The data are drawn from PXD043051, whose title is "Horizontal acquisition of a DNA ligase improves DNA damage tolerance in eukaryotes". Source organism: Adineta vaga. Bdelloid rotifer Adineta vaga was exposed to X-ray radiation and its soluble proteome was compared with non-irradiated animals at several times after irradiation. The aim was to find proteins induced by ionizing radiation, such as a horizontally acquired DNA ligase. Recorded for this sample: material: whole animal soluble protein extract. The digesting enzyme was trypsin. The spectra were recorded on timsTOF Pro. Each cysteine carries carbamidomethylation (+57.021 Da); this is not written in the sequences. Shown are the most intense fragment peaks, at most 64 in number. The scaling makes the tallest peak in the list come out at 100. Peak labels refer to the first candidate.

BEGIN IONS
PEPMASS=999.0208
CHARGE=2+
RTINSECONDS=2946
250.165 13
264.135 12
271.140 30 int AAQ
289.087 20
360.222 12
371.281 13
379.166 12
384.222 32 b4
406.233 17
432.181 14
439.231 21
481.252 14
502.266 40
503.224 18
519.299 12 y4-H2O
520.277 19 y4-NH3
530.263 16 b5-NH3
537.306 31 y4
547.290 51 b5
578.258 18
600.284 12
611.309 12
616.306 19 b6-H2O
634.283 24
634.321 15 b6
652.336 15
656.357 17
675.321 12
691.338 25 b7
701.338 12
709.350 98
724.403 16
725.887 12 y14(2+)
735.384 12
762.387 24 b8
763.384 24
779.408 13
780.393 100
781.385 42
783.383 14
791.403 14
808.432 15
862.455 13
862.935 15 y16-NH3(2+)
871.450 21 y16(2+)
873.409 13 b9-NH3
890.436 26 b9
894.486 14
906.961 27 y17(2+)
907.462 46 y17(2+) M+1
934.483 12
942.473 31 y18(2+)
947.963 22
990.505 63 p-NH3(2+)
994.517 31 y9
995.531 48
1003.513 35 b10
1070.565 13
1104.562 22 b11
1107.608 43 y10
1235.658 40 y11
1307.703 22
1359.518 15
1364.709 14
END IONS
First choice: IAAQYSGAQLTVAGEDKFK, 99%
Modified residues: none; Formula: C89H141N23O29; Calculated monoisotopic mass: 1996.0266 Da; Explained intensity: 45%; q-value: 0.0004; Order taken from the database: V12-E15, D16-K19